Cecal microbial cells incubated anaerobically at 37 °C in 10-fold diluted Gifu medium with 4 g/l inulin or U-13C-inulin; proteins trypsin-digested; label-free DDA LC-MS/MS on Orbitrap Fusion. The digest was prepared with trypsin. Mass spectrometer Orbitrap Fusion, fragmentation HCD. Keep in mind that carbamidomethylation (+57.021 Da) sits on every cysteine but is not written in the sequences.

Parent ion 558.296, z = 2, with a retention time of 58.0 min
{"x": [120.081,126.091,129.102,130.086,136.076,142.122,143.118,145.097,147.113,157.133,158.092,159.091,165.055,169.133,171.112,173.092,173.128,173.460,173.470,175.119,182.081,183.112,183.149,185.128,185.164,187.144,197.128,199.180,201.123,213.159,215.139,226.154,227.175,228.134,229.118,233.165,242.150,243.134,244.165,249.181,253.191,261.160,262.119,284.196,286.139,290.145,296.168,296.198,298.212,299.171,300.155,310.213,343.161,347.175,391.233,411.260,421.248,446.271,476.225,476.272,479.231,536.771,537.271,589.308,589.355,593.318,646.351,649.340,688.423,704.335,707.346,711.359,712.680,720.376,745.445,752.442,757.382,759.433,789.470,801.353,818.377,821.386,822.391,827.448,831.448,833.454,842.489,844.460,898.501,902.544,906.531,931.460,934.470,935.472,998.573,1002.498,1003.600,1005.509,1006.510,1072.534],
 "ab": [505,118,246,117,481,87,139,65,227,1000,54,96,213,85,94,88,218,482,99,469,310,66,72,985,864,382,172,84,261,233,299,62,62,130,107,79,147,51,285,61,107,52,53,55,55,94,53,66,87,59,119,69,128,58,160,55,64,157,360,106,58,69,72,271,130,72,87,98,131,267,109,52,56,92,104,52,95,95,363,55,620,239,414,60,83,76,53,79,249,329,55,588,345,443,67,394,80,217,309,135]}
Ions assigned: 157.13 (a2), 158.09 (y1-NH3), 159.09 (imm W), 175.12 (y1), 185.13 (b2), 290.15 (y2), 298.21 (b3), 299.17 (int. ALN), 343.16 (int. LND), 476.23 (y3), 589.31 (y4), 704.34 (y5), 801.35 (y6-NH3), 818.38 (y6), 931.46 (y7), 1002.50 (y8)
Best match: IALNDIWDR [50%] or IALNDLWDR [50%]
I/L variants: identical fragment masses.
Measured neutral mass: 1114.577 Da